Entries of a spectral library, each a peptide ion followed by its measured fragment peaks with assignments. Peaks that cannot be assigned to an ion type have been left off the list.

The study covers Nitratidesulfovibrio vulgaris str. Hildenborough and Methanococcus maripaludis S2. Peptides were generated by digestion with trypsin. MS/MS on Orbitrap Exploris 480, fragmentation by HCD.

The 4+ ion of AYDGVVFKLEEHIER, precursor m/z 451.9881
```text
110.071   6% <H immonium>
120.081   7% <F immonium>
129.102   38% <internal-GV-CO>
136.076   100% <Y immonium>
145.061   3% <internal-DG-CO>
157.098   3% <internal-GV>
173.056   7% <internal-DG>
175.119   7% <y1+>
207.113   65% <a2+>
219.149   7% <internal-VF-CO>
235.108   8% <b2+>
247.145   2% <internal-VF>
251.103   8% <internal-YD-CO>
256.165   4% <internal-GVV>
272.125   23% <internal-DGV>
276.171   11% <internal-FK>
277.657   7% <y4++>
279.098   8% <internal-YD>
304.162   7% <y2+>
333.172   3% <y5-H2O++>
336.119   7% <internal-YDG>
342.178   4% <y5++>
371.191   4% <internal-DGVV>
389.256   3% <internal-FKL>
400.885   3% <y9+++>
417.246   15% <y3+>
433.907   14% <y10+++>
463.241   9% <y7++>
466.930   5% <y11+++>
485.937   14% <y12+++>
488.322   4% <internal-VFKL>
524.281   23% <y13+++>
527.289   34% <y8++>
554.304   13% <y4+>
578.631   3% <y14+++>
591.812   2% <y9-H2O++>
592.316   2% <y9-H2O++ isotope>
600.823   52% <y9++>
641.353   2% <y10-H2O++>
641.849   3% <y10-NH3++>
650.357   46% <y10++>
683.348   13% <y5+>
699.891   5% <y11++>
728.402   15% <y12++>
776.905   2% <y13-H2O++>
785.919   12% <y13++>
812.391   27% <y6+>
925.477   40% <y7+>
1053.569   12% <y8+>
1200.645   5% <y9+>
```
Estimated confidence: 99%

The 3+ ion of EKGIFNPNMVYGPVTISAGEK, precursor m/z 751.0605
```text
104.053   27% <M immonium>
120.081   39% <F immonium>
127.087   7% <internal-GP-CO>
129.102   30% <y1-H2O+>
136.076   57% <Y immonium>
143.118   7% <internal-GI-CO>
147.113   9% <y1+>
155.082   12% <internal-GP>
169.134   22% <internal-PV-CO>
171.113   6% <internal-GI>
197.129   10% <internal-PV>
212.103   25% <internal-NP>
240.135   12% <b2-H2O+>
258.145   8% <b2+>
276.157   7% <y2+>
343.143   14% <internal-PNM>
404.215   10% <y4+>
442.225   12% <b8-NH3++>
450.734   22% <b8++>
451.253   54% <y9++>
479.764   8% <y10++>
491.248   34% <y5+>
507.248   9% <b9-H2O++>
516.253   18% <b9++>
557.310   9% <b5-H2O+>
561.293   6% <y11++>
575.317   6% <b5+>
604.336   25% <y6+>
671.349   9% <b6-H2O+>
672.343   10% <b6-NH3+>
689.363   23% <b6+>
705.380   73% <y7+>
804.450   19% <y8+>
882.445   7% <b8-H2O+>
900.461   40% <b8+>
901.497   78% <y9+>
958.524   95% <y10+>
1013.487   10% <b9-H2O+>
1031.499   39% <b9+>
1112.547   8% <b10-H2O+>
1121.586   100% <y11+>
1130.565   28% <b10+>
1220.651   13% <y12+>
1293.636   6% <b11+>
1350.654   6% <b12+>
1351.686   8% <y13+>
```
Estimated confidence: 90%

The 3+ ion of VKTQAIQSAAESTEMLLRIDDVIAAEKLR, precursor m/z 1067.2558
```text
175.120   11% <y1+>
228.171   35% <b2+>
230.114   12% <internal-TQ>
301.152   22% <internal-TQA>
329.219   14% <b3+>
414.236   11% <internal-TQAI>
416.298   8% <y3+>
511.294   7% <b5-NH3+>
528.315   21% <b5+>
623.393   7% <b6-H2O+>
624.379   5% <b6-NH3+>
641.401   33% <b6+>
769.458   17% <b7+>
856.491   9% <b8+>
878.514   9% <y15++>
899.574   29% <y8+>
927.520   10% <b9+>
991.533   7% <y27+++>
998.561   6% <b10+>
1014.596   14% <y9+>
1028.552   6% <y18-NH3++>
1034.232   19% <y28+++>
1037.078   18% <y18++>
1061.255   34% <precursor-H2O+++>
1061.584   78% <precursor-NH3+++>
1093.576   9% <b20++>
1101.605   17% <y19++>
1137.120   35% <y20++>
1151.103   12% <b21++>
1172.634   35% <y21++>
1216.154   76% <y22++>
1271.182   7% <y23-H2O++>
1271.671   29% <y23-NH3++>
1280.185   100% <y23++>
1336.727   65% <y24++>
1372.248   47% <y25++>
1427.766   8% <y26-NH3++>
1436.277   24% <y26++>
1477.797   5% <y27-H2O++>
1478.290   15% <y27-NH3++>
1486.799   48% <y27++>
```
Estimated confidence: 99%

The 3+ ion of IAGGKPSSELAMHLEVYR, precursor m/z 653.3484
```text
104.053   8% <M immonium>
110.072   18% <H immonium>
157.134   18% <a2+>
175.120   9% <y1+>
185.094   5% <internal-PS>
185.129   16% <b2+>
186.124   20% <internal-GK>
243.146   15% <internal-GGK>
314.183   10% <internal-AGGK>
338.185   5% <y2+>
401.172   5% <internal-PSSE>
408.724   23% <y6++>
427.271   6% <b5+>
437.254   7% <y3+>
474.247   7% <y7++>
509.765   5% <y8++>
566.298   26% <y4+>
585.295   6% <internal-PSSELA>
591.974   13% <y16+++>
592.306   17% <y16+++ isotope>
615.652   35% <y17+++>
640.326   9% <b13++>
647.340   5% <precursor-H2O+++>
674.345   9% <y11++>
679.381   38% <y5+>
717.860   11% <y12++>
757.378   8% <y13-H2O++>
766.386   100% <y13++>
816.441   38% <y6+>
827.427   16% <b9+>
887.456   26% <y16++>
922.978   19% <y17++>
940.523   5% <b10+>
947.481   32% <y7+>
1011.553   9% <b11+>
1018.517   22% <y8+>
1131.608   9% <y9+>
1142.598   9% <b12+>
1531.754   9% <y13+>
```
Estimated confidence: 99%